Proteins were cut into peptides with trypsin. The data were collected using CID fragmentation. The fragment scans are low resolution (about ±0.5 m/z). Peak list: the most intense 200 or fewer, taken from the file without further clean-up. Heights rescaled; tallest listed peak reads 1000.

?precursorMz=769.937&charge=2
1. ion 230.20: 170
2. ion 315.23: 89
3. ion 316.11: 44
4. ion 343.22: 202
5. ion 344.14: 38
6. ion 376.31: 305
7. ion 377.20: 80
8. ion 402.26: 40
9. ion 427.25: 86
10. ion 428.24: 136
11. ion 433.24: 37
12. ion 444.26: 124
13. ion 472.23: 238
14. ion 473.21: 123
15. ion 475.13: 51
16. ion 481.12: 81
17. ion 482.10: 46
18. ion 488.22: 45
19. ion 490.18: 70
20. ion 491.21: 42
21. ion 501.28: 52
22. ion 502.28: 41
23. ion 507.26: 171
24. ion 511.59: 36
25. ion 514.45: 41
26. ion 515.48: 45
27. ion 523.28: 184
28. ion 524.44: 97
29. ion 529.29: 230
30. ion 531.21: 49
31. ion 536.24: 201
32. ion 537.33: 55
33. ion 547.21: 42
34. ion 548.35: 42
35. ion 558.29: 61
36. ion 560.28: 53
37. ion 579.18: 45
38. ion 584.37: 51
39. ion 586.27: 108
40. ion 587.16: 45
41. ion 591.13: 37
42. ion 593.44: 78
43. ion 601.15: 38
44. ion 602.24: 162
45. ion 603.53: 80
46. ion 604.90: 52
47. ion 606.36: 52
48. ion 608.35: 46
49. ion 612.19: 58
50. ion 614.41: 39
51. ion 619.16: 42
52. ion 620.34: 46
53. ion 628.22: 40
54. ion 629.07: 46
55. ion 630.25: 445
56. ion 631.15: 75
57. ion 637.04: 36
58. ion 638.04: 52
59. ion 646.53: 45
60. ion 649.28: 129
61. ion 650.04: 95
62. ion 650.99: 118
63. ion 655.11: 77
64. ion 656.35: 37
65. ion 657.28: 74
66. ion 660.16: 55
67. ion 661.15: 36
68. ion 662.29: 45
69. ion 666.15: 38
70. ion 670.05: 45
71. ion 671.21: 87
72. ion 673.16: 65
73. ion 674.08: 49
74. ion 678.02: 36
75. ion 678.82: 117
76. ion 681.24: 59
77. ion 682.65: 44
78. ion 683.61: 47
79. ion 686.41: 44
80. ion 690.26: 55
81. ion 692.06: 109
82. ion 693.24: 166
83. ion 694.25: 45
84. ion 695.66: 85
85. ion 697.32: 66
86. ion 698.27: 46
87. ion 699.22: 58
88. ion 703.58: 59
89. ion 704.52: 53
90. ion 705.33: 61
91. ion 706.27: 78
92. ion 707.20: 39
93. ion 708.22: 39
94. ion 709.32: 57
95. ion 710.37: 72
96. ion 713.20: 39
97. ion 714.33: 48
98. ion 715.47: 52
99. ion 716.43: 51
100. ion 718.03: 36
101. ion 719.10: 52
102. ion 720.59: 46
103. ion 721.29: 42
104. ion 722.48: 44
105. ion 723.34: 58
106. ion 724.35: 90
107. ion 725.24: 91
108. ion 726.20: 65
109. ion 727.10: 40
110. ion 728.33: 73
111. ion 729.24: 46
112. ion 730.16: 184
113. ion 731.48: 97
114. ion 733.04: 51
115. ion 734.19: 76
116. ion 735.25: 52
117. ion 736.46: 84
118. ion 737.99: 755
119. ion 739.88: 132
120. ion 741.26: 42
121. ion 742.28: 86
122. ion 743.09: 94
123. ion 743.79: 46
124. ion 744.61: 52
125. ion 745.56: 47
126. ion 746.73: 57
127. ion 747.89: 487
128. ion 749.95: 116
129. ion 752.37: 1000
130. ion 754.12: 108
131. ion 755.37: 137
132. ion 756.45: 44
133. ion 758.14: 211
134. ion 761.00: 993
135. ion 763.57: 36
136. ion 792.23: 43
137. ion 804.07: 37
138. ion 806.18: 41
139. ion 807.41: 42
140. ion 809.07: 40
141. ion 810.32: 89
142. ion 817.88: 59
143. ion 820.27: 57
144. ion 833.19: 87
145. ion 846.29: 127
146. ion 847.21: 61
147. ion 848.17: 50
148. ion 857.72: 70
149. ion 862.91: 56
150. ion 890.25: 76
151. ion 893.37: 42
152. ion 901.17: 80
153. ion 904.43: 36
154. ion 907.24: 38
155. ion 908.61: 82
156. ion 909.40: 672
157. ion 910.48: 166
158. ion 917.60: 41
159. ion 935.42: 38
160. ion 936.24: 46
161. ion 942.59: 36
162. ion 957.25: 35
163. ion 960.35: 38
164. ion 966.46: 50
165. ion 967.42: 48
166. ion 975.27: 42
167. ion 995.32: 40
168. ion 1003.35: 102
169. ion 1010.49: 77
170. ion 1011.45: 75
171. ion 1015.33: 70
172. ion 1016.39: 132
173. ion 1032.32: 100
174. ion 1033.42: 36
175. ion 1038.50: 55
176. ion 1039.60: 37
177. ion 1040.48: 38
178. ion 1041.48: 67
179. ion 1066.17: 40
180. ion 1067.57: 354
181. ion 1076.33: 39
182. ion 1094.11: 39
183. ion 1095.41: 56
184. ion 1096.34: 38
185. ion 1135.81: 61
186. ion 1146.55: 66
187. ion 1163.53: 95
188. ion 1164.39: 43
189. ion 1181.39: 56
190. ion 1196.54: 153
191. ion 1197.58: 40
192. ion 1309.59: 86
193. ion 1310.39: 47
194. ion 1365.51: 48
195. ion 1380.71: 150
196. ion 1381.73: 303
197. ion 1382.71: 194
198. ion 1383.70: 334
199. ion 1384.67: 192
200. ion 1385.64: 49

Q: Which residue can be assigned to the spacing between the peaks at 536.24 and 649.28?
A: The interval measures 113.04 and matches leucine or isoleucine (L/I), residue mass 113.08.

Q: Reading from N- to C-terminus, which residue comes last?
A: Lysine (K)

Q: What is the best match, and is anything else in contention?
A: (+229.16)-LEGTPYLC(+57.02)K(+229.16) [very strong, 99%]

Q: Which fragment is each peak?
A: 761.00 is precursor-H2O++, 909.40 is y5, 630.25 is b4, 1067.57 is y7, 376.31 is y1, 472.23 is b2, 529.29 is b3, 343.22 is b1, 536.24 is y2, 910.48 is y5 13C, 1196.54 is y8, 649.28 is y3, 444.26 is a2, 1163.53 is b8, 315.23 is a1, 377.20 is y1 13C, 1010.49 is y6, 631.15 is b4 13C, 709.32 is b5-H2O, 537.33 is y2 13C, 501.28 is a3, 1164.39 is b8 13C, 1197.58 is y8 13C

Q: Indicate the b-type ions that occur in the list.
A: b1, b2, b3, b4 and b8.

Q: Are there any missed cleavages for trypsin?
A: Zero.